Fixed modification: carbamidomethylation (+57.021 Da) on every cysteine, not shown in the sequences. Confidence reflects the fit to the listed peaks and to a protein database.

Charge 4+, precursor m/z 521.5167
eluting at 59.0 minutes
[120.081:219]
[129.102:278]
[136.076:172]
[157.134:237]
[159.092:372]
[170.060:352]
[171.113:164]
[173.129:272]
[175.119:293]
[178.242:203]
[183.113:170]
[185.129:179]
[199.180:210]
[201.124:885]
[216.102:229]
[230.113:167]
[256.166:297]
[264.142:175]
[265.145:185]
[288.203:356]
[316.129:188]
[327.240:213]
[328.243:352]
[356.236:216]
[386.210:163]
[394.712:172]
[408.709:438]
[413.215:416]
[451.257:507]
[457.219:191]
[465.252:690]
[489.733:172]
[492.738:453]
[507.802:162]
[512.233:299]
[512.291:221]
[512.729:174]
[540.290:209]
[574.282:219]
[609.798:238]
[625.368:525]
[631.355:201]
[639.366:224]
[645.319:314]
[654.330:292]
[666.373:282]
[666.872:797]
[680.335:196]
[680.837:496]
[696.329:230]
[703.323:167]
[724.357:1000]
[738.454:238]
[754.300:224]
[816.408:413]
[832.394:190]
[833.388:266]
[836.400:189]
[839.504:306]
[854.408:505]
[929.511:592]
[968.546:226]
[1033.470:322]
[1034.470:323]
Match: TQRPGVCNAMETLLVHEK
ID confidence: almost certain
Not ruled out: n/a
Mods: only the fixed ones; Formula: C87H147N27O28S2; Calculated mass: 2082.0350 Da; Precursor error: +1.3 ppm; Explained intensity: 22%; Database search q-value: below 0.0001; Measured neutral mass: 2082.038 Da
Identified fragments: y1-H2O (129.102) | b2 (230.113) | b3 (386.210) | y3 (413.215) | b8++ (457.219) | b4-H2O (465.252) | b9++ (492.738) | y4 (512.291) | b5 (540.290) | y5 (625.368) | b6 (639.366) | y6 (738.454) | y7 (839.504) | y8 (968.546)

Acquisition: The origin of the sample is Moorella thermoacetica ATCC 39073. Proteins were cut into peptides with trypsin. MS2 spectra: HCD, acquired on Orbitrap Fusion Lumos.